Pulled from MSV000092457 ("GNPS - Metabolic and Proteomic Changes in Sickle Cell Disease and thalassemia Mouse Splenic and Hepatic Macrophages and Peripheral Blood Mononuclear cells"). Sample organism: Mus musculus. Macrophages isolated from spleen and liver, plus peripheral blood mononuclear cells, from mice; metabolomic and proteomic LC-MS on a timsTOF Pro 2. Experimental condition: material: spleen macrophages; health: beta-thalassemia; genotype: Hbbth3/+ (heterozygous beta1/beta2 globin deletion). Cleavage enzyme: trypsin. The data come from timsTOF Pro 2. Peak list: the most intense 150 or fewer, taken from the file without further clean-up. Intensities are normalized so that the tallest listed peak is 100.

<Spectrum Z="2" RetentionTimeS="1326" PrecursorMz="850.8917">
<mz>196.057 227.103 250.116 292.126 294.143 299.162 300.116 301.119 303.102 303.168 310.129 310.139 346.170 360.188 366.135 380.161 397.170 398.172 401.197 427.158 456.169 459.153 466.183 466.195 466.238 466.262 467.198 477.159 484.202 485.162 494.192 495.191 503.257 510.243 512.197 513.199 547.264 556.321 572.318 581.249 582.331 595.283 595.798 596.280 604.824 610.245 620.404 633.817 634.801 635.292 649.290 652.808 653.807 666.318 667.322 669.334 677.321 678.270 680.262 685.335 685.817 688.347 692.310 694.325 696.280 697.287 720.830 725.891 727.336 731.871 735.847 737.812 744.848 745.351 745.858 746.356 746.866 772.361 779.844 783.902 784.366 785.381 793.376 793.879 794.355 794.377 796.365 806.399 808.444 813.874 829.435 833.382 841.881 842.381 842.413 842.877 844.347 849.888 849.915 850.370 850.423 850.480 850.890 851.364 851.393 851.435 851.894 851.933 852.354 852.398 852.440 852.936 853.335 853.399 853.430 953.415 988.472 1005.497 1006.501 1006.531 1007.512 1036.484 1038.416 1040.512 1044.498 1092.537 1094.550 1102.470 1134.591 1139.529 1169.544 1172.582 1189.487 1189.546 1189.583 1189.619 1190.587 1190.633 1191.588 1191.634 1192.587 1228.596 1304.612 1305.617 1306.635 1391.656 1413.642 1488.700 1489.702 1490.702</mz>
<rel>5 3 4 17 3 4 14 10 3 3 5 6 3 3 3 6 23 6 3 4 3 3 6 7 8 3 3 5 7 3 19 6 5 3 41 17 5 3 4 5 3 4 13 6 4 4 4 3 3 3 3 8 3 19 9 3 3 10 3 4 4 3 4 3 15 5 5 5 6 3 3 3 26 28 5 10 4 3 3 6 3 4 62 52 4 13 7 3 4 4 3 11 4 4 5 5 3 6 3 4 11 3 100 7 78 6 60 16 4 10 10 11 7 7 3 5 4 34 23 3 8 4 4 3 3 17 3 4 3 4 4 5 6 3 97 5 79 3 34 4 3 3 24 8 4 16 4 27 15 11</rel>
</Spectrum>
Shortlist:
#1 DPPSDPSPLEAEYQR | confident, 99%
Chemical formula: C73H109N19O28
Species: Mus musculus
Residues the ladder does not order: P8-E10, Y13-R15
Peak identities: 292.126: b3-H2O; 300.116: internal PSD; 310.139: b3; 397.170: b4; 398.172: b4 isotope; 466.238: y3; 484.202: a5; 494.192: b5-H2O; 495.191: b5-H2O isotope; 503.257: y8++; 512.197: b5; 513.199: b5 isotope; 595.283: y4; 649.290: y5-NH3; 652.808: y11++; 666.318: y5; 667.322: y5 isotope; 678.270: b7-H2O; 696.280: b7; 697.287: b7 isotope; 735.847: y13-H2O++; 744.848: y13++; 745.351: y13++ isotope; 745.858: y13++ 2nd isotope; 784.366: y14-H2O++; 793.376: y14++; 793.879: y14++ isotope; 794.377: y14++ 2nd isotope; 841.881: prec-H2O++; 842.381: prec-H2O++ isotope; 842.877: prec-H2O++ 2nd isotope; 850.890: prec++; 851.393: prec++ isotope; 851.894: prec++ 2nd isotope; 852.398: prec++ 3rd isotope; 988.472: y8-NH3; 1005.497: y8; 1006.501: y8 isotope; 1007.512: y8 2nd isotope; 1092.537: y9; 1189.583: y10; 1190.587: y10 isotope; 1191.588: y10 2nd isotope; 1192.587: y10 3rd isotope; 1304.612: y11; 1305.617: y11 isotope; 1391.656: y12; 1488.700: y13; 1489.702: y13 isotope; 1490.702: y13 2nd isotope